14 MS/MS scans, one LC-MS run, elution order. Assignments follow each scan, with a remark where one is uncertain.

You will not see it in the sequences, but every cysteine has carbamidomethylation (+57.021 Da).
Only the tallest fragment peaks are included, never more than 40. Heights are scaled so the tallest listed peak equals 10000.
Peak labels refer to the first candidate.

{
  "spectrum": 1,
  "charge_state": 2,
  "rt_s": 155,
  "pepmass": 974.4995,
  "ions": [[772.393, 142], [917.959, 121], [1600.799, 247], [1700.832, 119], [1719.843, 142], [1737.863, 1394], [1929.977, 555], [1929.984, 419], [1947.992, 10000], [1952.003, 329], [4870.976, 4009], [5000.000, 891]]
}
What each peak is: y7 772.393, y14 1600.799, y15 +H 1737.863, y16²⁺ +P 917.959, b15 1700.832, y15-H2O 1719.843, prec 1947.992
Proposed sequence: LPHGQQQHHLSAQHTTK (90%)

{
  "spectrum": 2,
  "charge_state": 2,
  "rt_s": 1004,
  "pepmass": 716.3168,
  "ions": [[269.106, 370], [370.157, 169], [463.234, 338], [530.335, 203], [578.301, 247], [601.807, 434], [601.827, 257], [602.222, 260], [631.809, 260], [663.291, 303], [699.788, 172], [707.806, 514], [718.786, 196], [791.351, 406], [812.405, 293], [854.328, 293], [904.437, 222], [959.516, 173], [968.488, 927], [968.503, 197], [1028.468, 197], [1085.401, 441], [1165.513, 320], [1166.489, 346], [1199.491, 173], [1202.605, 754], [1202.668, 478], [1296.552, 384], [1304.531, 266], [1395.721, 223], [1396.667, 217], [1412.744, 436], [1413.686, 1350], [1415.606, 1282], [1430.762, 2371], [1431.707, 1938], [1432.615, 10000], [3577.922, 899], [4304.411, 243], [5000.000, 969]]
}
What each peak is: y5 578.301, y7 +YA 812.405, y9 +ES 1028.468, b7 854.328, b9 +CA 1085.401, b5-H2O 602.222, prec-NH3²⁺ 707.806
Proposed sequence: KDCESYACAISK (90%)

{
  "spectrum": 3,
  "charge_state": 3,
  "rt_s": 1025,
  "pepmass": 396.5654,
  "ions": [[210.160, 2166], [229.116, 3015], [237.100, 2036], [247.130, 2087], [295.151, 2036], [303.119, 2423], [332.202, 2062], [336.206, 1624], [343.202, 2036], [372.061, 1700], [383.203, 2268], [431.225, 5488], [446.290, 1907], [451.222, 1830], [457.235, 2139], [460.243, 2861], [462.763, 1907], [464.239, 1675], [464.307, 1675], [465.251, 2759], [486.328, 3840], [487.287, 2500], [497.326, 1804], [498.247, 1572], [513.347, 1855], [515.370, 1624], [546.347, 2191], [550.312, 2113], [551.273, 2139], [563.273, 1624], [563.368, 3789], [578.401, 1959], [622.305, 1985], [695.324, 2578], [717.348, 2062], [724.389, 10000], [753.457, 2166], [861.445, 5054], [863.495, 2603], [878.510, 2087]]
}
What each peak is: y6 724.389, y7 +H 861.445, y7²⁺ 431.225, b5 563.368, b8 +IDS 878.510, b2-H2O 210.160, b4-H2O 446.290, b5-NH3 546.347, internal VHV 336.206
Proposed sequence: VKVHVIDSYK (90%)

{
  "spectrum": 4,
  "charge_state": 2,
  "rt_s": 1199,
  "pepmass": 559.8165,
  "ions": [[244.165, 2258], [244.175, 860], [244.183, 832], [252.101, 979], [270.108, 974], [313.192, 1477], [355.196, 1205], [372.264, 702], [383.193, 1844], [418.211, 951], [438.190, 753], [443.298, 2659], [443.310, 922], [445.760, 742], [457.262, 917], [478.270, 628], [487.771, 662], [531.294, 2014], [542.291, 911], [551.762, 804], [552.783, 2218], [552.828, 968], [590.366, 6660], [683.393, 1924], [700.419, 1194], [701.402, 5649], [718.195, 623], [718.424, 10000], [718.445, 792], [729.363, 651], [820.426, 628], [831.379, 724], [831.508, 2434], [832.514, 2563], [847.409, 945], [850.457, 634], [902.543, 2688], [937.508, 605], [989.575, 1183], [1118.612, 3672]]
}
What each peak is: y2 +PK 244.165, y3 +K 372.264, y4 +A 443.298, y5 +F 590.366, y6 +Q 718.424, y7 +I 831.508, y8 +A 902.543, y9 +S 989.575, y6-NH3 701.402, b3-H2O 270.108, b4-H2O 383.193, b7-H2O 729.363, prec 1118.612, y7 13C 832.514
Proposed sequence: ESAIQFAKPK (99%)

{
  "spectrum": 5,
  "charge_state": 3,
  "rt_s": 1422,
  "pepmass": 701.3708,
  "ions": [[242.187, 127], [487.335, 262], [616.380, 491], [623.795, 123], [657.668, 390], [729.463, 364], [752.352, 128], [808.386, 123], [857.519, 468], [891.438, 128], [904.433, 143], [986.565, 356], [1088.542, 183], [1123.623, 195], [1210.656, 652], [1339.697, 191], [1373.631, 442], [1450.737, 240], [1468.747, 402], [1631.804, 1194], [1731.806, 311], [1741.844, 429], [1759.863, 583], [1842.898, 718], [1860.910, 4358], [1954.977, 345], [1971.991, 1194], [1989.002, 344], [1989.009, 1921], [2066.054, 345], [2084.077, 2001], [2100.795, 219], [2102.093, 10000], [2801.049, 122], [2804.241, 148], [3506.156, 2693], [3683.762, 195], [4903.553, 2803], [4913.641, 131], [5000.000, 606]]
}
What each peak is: y4 487.335, y5 +E 616.380, y6 +I 729.463, y7 +Q 857.519, y8 +E 986.565, y9 +H 1123.623, y10 +S 1210.656, y11 +E 1339.697, y12 +E 1468.747, y13 +Y 1631.804, y14 +Q 1759.863, y15 +T 1860.910, y16 +K 1989.002, b2 +LK 242.187, b11 1373.631, b13²⁺ +IE 808.386, y12-H2O 1450.737, y14-H2O 1741.844, y15-H2O 1842.898, y16-NH3 1971.991, b15-H2O²⁺ 891.438, prec 2102.093
Proposed sequence: LKTQYEESHEQIEALRK (50%); IKTQYEESHEQIEALRK (50%)

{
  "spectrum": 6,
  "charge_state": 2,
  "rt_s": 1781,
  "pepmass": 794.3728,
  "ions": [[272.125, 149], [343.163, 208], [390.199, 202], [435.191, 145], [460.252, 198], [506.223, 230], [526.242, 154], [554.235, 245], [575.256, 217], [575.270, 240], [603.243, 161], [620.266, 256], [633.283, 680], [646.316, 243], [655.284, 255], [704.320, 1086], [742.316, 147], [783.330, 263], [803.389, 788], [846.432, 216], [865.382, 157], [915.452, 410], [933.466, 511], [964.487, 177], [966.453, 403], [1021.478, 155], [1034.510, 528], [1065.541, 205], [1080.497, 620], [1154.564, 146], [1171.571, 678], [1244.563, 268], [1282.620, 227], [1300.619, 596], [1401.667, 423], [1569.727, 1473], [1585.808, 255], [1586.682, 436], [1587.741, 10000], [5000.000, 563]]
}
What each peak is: y8 846.432, y9 +S 933.466, y10 +T 1034.510, y11 +H 1171.571, y12 +E 1300.619, y13 +T 1401.667, b4 554.235, b5 +T 655.284, b6 +S 742.316, y9-H2O 915.452, a4 526.242, prec 1587.741
Proposed sequence: WTEHTSSVADDALR (90%)

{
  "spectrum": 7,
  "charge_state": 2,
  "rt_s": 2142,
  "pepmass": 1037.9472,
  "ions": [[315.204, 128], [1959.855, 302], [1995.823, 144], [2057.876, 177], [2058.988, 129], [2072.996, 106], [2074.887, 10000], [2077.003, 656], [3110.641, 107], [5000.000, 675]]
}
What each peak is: y3 +APK 315.204, y18 1959.855, prec 2074.887
Proposed sequence: DAPEPTGDEREDADFDAPK (60%)

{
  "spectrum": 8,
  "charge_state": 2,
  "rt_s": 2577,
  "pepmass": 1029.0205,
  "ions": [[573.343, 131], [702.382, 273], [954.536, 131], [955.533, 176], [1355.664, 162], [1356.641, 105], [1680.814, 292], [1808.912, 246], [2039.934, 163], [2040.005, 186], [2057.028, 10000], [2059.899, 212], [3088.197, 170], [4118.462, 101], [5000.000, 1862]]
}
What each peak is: y11 1355.664, y14 +PVE 1680.814, y15 +K 1808.912, b5 573.343, b6 +E 702.382, prec 2057.028
Proposed sequence: FTKPVEPGQTIETHMWR (90%)

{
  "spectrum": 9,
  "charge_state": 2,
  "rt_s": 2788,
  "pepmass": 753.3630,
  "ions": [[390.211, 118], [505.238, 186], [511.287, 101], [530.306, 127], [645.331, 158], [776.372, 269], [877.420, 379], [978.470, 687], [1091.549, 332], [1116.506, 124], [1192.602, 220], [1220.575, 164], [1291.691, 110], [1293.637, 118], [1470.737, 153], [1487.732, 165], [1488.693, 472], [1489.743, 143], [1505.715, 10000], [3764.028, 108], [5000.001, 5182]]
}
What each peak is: y3 +NTR 390.211, y4 +D 505.238, y10 1220.575, b9 1116.506, prec 1505.715
Proposed sequence: REPWLFGDDNTR (90%)

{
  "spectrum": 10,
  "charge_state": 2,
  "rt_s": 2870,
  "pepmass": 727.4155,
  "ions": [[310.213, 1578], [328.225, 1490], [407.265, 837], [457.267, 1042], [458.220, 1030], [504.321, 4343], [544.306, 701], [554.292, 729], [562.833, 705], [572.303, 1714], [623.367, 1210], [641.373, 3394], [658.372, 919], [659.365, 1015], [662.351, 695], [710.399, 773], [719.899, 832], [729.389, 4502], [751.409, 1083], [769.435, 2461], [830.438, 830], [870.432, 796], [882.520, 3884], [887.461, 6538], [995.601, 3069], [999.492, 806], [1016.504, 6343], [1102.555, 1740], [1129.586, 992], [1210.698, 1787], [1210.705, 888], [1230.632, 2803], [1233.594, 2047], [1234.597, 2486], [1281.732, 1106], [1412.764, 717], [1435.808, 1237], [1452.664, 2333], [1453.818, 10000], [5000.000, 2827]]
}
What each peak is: y3 +FLK 407.265, y4 +P 504.321, y5 +H 641.373, y6 +Q 769.435, y7 +L 882.520, y8 +L 995.601, y10 +SQ 1210.698, y11 +A 1281.732, b6 572.303, b6-H2O 554.292, a6 544.306, prec 1453.818
Proposed sequence: ATASQLLQHPFLK (99%)

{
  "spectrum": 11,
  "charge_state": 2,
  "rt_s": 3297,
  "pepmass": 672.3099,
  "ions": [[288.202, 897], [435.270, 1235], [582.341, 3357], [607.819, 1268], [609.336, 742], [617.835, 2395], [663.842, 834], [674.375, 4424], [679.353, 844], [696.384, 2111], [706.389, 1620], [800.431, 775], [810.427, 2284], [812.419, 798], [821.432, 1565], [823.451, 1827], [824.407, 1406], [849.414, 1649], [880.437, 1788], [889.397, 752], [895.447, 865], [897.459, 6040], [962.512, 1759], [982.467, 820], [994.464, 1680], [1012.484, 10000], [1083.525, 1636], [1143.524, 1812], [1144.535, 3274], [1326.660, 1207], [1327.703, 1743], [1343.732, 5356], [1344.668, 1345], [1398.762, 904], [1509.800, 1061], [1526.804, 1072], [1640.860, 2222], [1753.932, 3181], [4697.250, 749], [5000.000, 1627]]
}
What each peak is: y2 +LR 288.202, y3 +F 435.270, y4 +F 582.341, y5 +N 696.384, y6 +N 810.427, y7 +S 897.459, y8 +D 1012.484, y9 +M 1143.524, y5-NH3 679.353, y7-NH3 880.437
Proposed sequence: AEMDSNNFFLR (99%)

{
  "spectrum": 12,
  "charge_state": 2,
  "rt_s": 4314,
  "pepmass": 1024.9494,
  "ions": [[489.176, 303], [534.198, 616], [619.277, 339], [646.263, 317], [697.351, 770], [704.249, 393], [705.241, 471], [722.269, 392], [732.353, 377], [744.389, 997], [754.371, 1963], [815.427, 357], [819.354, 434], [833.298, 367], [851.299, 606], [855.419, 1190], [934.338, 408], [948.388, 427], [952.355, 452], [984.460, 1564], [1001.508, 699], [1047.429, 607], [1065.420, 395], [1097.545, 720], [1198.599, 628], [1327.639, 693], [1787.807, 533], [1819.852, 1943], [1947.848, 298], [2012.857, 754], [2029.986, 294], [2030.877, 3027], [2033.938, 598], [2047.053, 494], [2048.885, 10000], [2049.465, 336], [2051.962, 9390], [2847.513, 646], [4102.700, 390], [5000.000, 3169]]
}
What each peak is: y5 697.351, y6 +G 754.371, y7 +T 855.419, y8 +E 984.460, y9 +I 1097.545, y10 +T 1198.599, y11 +E 1327.639, y16 1787.807, y17 +C 1947.848, b5 534.198, b7 +GM 722.269, b8 +E 851.299, b9 +T 952.355, b7-H2O 704.249, b7-NH3 705.241, b8-H2O 833.298, b9-H2O 934.338, b10-H2O 1047.429, prec 2048.885
Proposed sequence: TCNGTGMETIETGPFFMR (99%)

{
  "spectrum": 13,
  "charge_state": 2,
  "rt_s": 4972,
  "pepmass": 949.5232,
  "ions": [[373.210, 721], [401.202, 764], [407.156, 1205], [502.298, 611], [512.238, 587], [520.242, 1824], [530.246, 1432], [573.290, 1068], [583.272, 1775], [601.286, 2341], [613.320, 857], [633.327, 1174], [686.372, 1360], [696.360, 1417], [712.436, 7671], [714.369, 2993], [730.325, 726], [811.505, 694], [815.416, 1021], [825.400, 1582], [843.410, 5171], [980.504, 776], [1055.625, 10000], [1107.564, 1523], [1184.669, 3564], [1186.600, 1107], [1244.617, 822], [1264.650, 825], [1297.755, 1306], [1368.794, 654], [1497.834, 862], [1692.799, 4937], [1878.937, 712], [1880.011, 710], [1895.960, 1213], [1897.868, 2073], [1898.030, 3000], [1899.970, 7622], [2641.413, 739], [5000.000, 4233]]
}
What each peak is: y4 502.298, y6 +PI 712.436, y7 +V 811.505, y9 +PF 1055.625, y10 +E 1184.669, y11 +L 1297.755, y12 +A 1368.794, y13 +E 1497.834, b4 401.202, b5 +E 530.246, b6 +A 601.286, b7 +L 714.369, b8 +E 843.410, b11 +PFV 1186.600, b5-H2O 512.238, b6-H2O 583.272, b7-H2O 696.360, b8-H2O 825.400, a4 373.210, a6 573.290, a7 686.372, a8 815.416, prec 1898.030
Proposed sequence: TEGIEALEPFVPIQVQK (99%)

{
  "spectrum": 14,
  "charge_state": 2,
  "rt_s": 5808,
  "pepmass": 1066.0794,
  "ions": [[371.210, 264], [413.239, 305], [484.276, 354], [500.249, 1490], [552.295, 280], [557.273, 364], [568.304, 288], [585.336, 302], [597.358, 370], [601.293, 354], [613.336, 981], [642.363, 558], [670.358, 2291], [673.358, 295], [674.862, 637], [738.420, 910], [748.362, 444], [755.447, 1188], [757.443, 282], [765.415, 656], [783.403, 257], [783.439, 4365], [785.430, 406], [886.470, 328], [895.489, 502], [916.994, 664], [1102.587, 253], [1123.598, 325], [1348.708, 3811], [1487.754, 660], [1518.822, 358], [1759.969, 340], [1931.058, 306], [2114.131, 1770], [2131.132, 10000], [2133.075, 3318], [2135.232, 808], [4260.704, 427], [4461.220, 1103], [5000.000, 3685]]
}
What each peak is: y7 895.489, y9 +LD 1123.598, y12 +PGA 1348.708, y12²⁺ 674.862, y14 +GL 1518.822, b3 +WIA 371.210, b4 +E 500.249, b5 +L 613.336, b6 +G 670.358, b7 +L 783.439, a5 585.336, a6 642.363, a7 755.447, internal ELGL 413.239
Proposed sequence: WIAELGLPGALDLTYEITR (45%); WIAELGLPGALDLTYELTR (45%)

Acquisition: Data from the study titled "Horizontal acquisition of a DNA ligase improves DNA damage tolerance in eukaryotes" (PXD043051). Species of origin: Adineta vaga. Conditions of this sample: material: whole animal soluble protein extract. Protein cleavage by trypsin. The spectra were recorded on timsTOF Pro.